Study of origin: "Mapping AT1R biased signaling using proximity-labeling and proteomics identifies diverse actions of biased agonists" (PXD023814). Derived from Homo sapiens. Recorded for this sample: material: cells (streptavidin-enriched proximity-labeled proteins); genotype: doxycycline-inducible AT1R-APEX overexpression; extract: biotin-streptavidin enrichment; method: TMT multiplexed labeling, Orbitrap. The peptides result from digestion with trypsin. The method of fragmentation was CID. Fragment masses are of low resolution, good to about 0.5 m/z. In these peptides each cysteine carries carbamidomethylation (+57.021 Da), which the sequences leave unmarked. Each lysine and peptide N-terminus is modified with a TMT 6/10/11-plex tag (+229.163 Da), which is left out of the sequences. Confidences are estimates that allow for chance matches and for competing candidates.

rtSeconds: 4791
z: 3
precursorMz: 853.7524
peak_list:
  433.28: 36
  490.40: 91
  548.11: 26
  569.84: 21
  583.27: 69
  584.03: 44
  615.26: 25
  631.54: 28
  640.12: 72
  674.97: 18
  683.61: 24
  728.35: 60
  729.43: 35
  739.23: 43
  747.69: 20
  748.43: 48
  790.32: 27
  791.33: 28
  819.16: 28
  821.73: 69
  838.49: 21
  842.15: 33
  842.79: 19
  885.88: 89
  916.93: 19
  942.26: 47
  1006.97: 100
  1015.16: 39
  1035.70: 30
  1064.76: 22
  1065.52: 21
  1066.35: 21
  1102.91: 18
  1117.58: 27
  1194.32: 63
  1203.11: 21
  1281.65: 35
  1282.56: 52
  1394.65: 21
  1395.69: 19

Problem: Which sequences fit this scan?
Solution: DAQAIHNWLSEFQLEGYTAH, probability 0.99

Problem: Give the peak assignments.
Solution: 1006.97 b15 2+ | 490.40 b7 2+ | 885.88 b13 2+ | 640.12 b9 2+ | 583.27 b8 2+ | 821.73 b12 2+ | 1194.32 y10 | 728.35 b5 | 942.26 b14 2+ | 433.28 b6 2+ | 729.43 b5 isotope | 1281.65 y11 | 791.33 y13 2+ | 790.32 y7 | 548.11 y5 | 615.26 b4 | 683.61 b10 2+ | 1394.65 y12 | 747.69 b11 2+ | 1395.69 y12 isotope